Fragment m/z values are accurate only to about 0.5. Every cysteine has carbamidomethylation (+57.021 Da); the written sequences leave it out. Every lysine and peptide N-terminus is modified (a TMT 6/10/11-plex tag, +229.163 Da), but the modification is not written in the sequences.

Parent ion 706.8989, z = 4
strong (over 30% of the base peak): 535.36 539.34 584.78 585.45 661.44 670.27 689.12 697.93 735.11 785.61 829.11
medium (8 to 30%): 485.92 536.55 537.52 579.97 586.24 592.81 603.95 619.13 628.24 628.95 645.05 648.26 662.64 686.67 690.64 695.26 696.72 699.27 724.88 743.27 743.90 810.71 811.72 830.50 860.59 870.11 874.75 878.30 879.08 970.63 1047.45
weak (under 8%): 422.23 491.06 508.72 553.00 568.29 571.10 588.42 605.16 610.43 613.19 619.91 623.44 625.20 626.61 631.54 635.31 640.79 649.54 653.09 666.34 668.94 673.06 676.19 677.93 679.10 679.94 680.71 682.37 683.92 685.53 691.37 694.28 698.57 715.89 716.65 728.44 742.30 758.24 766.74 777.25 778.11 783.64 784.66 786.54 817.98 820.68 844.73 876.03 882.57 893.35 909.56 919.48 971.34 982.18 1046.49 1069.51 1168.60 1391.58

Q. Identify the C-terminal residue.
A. Lysine [K].

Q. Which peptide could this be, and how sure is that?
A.
1) LALVTGGEVVSTFDEPSKCK, probability 99%

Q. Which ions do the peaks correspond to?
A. 735.11 y8^2 | 829.11 y10^2 | 661.44 y7^2 | 584.78 b10^2 | 670.27 b12-H2O^2 | 535.36 b9^2 | 785.61 y9^2 | 539.34 y5^2 | 878.30 y11^2 | 628.24 b11^2 | 603.95 y6^2 | 485.92 b8^2 | 970.63 b8 | 874.75 b15^2 | 784.66 b6 | 1069.51 b9 | 1168.60 b10